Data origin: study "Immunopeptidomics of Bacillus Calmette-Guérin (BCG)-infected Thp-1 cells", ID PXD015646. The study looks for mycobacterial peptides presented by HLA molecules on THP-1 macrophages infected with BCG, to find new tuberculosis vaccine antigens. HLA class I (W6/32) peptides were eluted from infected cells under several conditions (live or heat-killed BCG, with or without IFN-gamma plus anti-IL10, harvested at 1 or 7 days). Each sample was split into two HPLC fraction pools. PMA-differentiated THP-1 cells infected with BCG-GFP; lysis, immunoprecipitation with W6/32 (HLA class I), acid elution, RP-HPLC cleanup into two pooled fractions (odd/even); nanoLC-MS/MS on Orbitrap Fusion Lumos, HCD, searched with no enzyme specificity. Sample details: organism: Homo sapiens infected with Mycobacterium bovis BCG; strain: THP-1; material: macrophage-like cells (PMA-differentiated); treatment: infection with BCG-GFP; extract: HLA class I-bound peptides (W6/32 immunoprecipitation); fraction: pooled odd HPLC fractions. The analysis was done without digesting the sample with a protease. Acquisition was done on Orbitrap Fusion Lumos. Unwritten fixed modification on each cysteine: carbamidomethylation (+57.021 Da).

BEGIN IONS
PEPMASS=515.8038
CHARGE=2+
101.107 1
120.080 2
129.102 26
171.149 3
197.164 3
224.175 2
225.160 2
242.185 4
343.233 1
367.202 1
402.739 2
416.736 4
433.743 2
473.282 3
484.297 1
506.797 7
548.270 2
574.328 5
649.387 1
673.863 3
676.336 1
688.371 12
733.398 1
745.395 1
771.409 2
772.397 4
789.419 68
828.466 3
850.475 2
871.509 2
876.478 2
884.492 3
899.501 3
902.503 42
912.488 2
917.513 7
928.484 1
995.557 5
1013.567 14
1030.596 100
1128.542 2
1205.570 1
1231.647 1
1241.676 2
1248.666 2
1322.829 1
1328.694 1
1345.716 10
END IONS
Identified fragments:
a1	101.107
b2-H2O	224.175
b2-NH3	225.160
b2	242.185
b3	343.233
y4	473.282
parent-H2O++	506.797
y5	574.328
y6	688.371
y7-H2O	771.409
y7-NH3	772.397
y7	789.419
b7	828.466
a8	871.509
y8-H2O	884.492
b8	899.501
y8	902.503
parent	1030.596
Best match: KLTNTNRAL (near certain, 99%)
Modified residues: none
Calculated monoisotopic mass: 1029.5931 Da
Mass error: -0.0 ppm
Bonds covered: 7 of 8
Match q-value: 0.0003
Observed mass: 1029.593 Da
Order not fixed by the main ion series: N6-R7